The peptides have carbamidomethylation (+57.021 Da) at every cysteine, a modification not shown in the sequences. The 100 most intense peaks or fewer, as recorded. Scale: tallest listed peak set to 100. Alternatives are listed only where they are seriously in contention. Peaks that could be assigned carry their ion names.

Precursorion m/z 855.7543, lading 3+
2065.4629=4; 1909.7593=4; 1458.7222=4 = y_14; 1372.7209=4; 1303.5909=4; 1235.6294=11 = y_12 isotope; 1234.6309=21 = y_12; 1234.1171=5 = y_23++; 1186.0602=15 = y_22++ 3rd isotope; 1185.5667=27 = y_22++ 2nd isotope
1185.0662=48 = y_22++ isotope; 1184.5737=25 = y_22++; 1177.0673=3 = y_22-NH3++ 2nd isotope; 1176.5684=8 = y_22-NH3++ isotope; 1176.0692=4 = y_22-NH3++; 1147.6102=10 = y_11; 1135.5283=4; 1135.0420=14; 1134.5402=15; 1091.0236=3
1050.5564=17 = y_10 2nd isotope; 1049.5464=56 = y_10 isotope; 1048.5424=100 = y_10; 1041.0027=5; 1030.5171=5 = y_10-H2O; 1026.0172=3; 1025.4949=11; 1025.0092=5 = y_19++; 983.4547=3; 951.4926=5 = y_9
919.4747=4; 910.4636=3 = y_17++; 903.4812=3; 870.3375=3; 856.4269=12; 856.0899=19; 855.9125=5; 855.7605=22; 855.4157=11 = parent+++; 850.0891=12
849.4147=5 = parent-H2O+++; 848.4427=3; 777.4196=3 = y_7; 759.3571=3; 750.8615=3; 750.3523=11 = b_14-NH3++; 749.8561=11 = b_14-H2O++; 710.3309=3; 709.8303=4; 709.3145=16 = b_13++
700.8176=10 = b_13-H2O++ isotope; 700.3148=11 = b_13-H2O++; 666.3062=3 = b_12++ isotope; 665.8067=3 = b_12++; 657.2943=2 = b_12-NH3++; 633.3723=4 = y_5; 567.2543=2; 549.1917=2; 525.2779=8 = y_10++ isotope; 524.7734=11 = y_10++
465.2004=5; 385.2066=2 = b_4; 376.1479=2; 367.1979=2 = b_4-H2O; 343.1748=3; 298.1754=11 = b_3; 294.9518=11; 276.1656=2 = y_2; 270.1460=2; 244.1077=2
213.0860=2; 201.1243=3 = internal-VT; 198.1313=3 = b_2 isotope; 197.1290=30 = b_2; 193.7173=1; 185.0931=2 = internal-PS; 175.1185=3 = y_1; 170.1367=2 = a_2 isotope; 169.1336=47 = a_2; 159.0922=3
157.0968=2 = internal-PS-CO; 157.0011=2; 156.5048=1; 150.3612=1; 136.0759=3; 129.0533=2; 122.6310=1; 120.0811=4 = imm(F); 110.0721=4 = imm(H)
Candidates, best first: {"PVTSMNDTLFSHSVPSSGSPFITR as its M+1 isotope": "80%", "PVTSMN(+0.98)DTLFSHSVPSSGSPFITR": "10%"}
The 1 Da shift has two readings: isotope or deamidation.
From protein: Dystrobrevin alpha (DTNA, Q9Y4J8)
Position in protein: 341-364
Taxon: Homo sapiens
Observed mass: 2564.241 Da (M+1 peak)

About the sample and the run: The biological source of the sample is Homo sapiens. Digestion enzyme: trypsin. Fragmentation was carried out by HCD.